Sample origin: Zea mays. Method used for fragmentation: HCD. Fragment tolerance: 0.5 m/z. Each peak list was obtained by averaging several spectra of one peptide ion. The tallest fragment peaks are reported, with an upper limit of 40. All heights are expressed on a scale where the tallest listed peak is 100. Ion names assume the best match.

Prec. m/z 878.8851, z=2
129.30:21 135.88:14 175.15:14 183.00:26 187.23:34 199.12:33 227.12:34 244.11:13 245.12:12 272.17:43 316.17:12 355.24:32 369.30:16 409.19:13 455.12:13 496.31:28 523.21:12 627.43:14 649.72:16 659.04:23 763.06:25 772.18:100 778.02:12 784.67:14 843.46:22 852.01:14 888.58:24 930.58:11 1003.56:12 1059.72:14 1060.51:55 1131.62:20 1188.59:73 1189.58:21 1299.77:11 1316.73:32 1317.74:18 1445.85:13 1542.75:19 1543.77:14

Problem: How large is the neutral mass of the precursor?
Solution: With 1.00728 as the proton mass, (m/z − 1.00728) × 2 = 1755.756 Da.

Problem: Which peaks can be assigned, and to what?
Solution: 175.15 is y_1, 187.23 is a_2, 409.19 is y_3, 496.31 is y_4, 627.43 is y_5, 659.04 is y_12 2+, 763.06 is y_14-H2O 2+, 772.18 is y_14 2+, 843.46 is y_7, 1003.56 is y_8, 1060.51 is y_9, 1131.62 is y_10, 1188.59 is y_11, 1189.58 is y_11 13C, 1316.73 is y_12, 1317.74 is y_12 13C, 1445.85 is y_13, 1542.75 is y_14, 1543.77 is y_14 13C

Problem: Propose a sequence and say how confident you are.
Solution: TIPEQGAGC[Carbamidomethyl]SEMSFSR
Certainty: 0.99

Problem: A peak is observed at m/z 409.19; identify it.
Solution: At m/z 409.19: y_3, corresponding to the last 3 residues (FSR), charge 1+.

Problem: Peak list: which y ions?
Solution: y1, y3, y4, y5, y7, y8, y9, y10, y11, y12, y13 and y14.

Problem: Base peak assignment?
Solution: You are looking at y_14 2+ at m/z 772.18, which corresponds to the last 14 residues (PEQGAGCSEMSFSR), charge 2+.